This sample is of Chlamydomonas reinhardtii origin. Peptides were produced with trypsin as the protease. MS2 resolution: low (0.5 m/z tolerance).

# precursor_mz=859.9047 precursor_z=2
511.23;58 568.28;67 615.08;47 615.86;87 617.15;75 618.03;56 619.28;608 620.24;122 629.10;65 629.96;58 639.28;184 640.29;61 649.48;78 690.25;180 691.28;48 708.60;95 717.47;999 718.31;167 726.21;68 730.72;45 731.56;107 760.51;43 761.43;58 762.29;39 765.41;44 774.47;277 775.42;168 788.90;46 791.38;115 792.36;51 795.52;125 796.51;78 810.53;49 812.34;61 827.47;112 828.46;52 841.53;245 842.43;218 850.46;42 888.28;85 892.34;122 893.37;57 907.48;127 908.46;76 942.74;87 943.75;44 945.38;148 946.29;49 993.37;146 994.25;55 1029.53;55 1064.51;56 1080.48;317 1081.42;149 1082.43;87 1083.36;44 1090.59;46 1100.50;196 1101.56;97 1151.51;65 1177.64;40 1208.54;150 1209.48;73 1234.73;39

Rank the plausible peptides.
  LGDPQGASTTTAPMESR (confidence 99%)

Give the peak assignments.
511.23 b5, 568.28 b6, 619.28 y5, 620.24 y5 iso1, 639.28 b7, 640.29 b7 iso1, 690.25 y6, 691.28 y6 iso1, 717.47 y14²⁺, 791.38 y7, 792.36 y7 iso1, 827.47 b9, 828.46 b9 iso1, 892.34 y8, 893.37 y8 iso1, 993.37 y9, 994.25 y9 iso1, 1029.53 b11, 1080.48 y10, 1081.42 y10 iso1, 1100.50 b12, 1101.56 b12 iso1, 1151.51 y11, 1208.54 y12, 1209.48 y12 iso1

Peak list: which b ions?
b5, b6, b7, b9, b11 and b12.